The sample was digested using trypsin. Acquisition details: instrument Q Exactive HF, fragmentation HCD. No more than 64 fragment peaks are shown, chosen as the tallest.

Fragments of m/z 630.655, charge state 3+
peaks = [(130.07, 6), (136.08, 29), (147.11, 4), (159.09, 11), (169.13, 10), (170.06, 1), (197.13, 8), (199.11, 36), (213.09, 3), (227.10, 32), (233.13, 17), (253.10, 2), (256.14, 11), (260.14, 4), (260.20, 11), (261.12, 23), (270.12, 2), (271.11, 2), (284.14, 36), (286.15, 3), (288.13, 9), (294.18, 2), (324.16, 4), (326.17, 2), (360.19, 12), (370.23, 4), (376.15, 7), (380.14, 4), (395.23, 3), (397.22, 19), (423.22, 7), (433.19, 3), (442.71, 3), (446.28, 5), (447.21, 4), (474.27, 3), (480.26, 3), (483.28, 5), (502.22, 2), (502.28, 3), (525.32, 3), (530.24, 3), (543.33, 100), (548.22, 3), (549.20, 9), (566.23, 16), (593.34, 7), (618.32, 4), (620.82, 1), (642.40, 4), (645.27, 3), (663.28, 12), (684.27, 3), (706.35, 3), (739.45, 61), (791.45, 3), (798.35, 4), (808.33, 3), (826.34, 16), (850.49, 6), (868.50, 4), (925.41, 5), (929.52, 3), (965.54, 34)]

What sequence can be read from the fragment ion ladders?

Precursor neutral mass is 1888.943 Da (m/z 630.655, charge state 3+).

Beginning at water plus a proton (19.018), read the y ions from the C-terminus:
y1 147.11: +128.09 = K
y2 260.20: +113.09 = L/I
y3 446.28: +186.08 = W
y4 543.33: +97.05 = P
y5 642.40: +99.07 = V
y6 739.45: +97.05 = P
y7 868.50: +129.05 = E
y8 965.54: +97.04 = P
Interval from the last y ion to the full peptide (MH+): 924.41 = an unresolved gap

b ladder as read from the N-terminus, with a proton (1.007) as the base:
b2 288.13: +287.12 = possibly M + R, or T + W
b4 566.23: +278.10 = possibly D + Y, or F + M
b5 663.28: +97.05 = P
b6 826.34: +163.06 = Y
b7 925.41: +99.07 = V

Putting the steps together: <287.12><278.10>PYVPEPVPWLK. This is not a full sequence. I and L are not distinguished.

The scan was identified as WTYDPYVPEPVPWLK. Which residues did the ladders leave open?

- WT: calculated 287.127, observed 287.12
- YD: calculated 278.090, observed 278.10
Its calculated mass is 1888.940 Da, and the precursor gives 1888.943.

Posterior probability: 0.99
Fragment matches: imm(Y) at 136.08, y1 at 147.11, imm(W) at 159.09, internal VP-CO at 169.13, internal VP at 197.13, internal PE-CO at 199.11, internal DP at 213.09, internal PE at 227.10, internal PY-CO at 233.13, internal PW-CO at 256.14, a2 at 260.14, y2 at 260.20, internal PY at 261.12, b2-H2O at 270.12, internal PW at 284.14, b2 at 288.13, internal PVP at 294.18, internal PEP at 324.16, internal VPE at 326.17, internal PYV at 360.19, y6++ at 370.23, internal YDP at 376.15, internal TYD at 380.14, internal PWL at 397.22, internal VPEP at 423.22, b3-H2O at 433.19, y3 at 446.28, y8-H2O++ at 474.27, internal PVPW at 480.26, y8++ at 483.28, y4-H2O at 525.32, y4 at 543.33, b4 at 566.23, internal PVPWL at 593.34, y5 at 642.40, b5-H2O at 645.27, b5 at 663.28, internal PEPVPW at 706.35, y6 at 739.45, a6 at 798.35, b6-H2O at 808.33, b6 at 826.34, y7-H2O at 850.49, y7 at 868.50, b7 at 925.41, y8 at 965.54